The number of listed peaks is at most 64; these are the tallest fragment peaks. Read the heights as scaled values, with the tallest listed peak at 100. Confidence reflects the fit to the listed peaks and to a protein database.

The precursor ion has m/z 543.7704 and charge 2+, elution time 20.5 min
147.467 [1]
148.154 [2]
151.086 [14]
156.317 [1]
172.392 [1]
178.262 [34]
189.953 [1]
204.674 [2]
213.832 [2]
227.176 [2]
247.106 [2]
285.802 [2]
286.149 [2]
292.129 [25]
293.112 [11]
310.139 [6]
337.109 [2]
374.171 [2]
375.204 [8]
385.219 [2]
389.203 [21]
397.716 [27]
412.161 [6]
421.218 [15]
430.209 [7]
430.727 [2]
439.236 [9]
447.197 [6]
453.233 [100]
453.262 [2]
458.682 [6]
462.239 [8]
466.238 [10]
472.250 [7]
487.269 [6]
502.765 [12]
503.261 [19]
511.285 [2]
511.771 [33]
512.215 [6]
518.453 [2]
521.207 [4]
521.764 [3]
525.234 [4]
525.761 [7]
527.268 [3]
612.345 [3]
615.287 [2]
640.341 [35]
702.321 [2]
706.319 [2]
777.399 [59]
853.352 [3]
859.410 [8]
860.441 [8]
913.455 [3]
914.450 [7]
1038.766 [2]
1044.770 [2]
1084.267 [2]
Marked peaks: y2 at 310.139, y3 at 447.197, y5 at 615.287, y6 at 702.321, b2 at 286.149, b3 at 385.219, b4 at 472.250, b6 at 640.341, b7 at 777.399, b7++ at 389.203, b8++ at 453.233, y2-H2O at 292.129, y2-NH3 at 293.112, a6 at 612.345
Best hit: REVSPAHQY, probability 0.99
Modifications: none; Calculated mass: 1085.5254 Da; Matched intensity: 48%; Bond coverage: 6 of 8; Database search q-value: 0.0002; Protein: Prenylated Rab acceptor protein 1 (RABAC1, Q9UI14); Taxon: Homo sapiens; Order taken from the database: R1-E2, P5-A6

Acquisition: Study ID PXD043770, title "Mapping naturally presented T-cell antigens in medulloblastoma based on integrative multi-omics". Sampled organism(s): Homo sapiens. Sample details: material: brain tumor tissue; clinical group: medulloblastoma; extract: HLA class I immunoprecipitation (W6/32). Protease treatment was omitted before the peptides were measured. Fragmentation was carried out by CID, with Orbitrap Fusion Lumos as the instrument.